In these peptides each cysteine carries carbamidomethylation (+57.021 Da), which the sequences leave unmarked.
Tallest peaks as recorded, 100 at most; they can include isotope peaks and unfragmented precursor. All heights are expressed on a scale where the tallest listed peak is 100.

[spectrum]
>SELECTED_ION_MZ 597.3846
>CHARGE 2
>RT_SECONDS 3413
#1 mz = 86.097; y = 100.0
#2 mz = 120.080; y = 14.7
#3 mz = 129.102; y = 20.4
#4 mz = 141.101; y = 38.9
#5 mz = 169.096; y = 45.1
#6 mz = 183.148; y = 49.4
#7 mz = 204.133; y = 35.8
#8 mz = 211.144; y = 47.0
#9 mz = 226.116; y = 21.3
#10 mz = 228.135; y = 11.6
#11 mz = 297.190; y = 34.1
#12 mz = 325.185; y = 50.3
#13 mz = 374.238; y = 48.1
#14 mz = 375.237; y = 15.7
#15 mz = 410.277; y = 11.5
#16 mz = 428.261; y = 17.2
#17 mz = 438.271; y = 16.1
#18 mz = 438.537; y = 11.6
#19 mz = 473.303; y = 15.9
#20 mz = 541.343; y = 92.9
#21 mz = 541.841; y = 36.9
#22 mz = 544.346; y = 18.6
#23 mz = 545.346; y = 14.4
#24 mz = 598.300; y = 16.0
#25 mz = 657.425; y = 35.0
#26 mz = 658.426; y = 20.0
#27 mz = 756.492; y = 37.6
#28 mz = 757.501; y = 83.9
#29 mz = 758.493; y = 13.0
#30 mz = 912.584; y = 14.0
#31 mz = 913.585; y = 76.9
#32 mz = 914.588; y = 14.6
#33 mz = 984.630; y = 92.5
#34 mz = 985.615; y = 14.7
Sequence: LPAGVVLAVGLGK
Conf.: very high, 99%
Calculated monoisotopic mass: 1192.7543 Da
Error: +0.3 ppm
Bonds covered: 8 of 12
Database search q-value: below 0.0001
Protein: Probable cytosol aminopeptidase (pepA, A0A9R0U7J2)
Neutral mass: 1192.755 Da
Residues whose order the peaks leave open: L1-P2, G4-V5, G10-L11, G12-K13
Annotation: {"204.13": "y2", "374.24": "y4", "473.30": "y5", "544.35": "y6", "657.43": "y7", "756.49": "y8", "912.58": "y10", "211.14": "b2", "438.27": "b5", "129.10": "y1-H2O", "183.15": "a2", "410.28": "a5", "226.12": "int PAG", "228.14": "int AGV", "325.19": "int PAGV", "86.10": "imm. L/I", "375.24": "y4 13C", "658.43": "y7 13C"}

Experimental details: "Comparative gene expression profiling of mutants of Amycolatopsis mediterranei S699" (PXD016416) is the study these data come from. Material from Amycolatopsis mediterranei S699 was analysed. Digestion protease: trypsin. Measurements were performed with Q Exactive as the instrument.